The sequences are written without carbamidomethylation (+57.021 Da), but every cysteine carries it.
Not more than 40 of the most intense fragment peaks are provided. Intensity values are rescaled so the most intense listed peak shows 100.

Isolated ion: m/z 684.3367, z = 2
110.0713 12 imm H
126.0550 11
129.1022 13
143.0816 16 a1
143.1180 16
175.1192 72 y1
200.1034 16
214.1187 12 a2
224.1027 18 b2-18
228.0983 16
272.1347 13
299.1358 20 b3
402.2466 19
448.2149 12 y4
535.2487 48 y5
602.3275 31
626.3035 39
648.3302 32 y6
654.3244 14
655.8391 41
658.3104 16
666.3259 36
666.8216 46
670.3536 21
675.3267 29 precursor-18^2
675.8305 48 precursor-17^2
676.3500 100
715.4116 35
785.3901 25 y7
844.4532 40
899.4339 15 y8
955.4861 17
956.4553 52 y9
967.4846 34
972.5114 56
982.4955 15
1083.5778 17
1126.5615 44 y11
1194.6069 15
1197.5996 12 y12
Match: [Acetyl]-QAGLGNHLSGSER
Confidence: 0.80
Measured neutral mass: 1366.659 Da

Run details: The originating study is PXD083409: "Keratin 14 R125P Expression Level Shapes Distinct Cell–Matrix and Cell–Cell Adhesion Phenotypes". The sample comes from Homo sapiens. Sample details: material: integrin adhesion complexes from keratinocytes; time: 72 h culture; extract: DTBP-crosslinked integrin adhesion complex isolation, in-gel trypsin digestion. Digestion enzyme: trypsin. These spectra were measured on Q Exactive HF.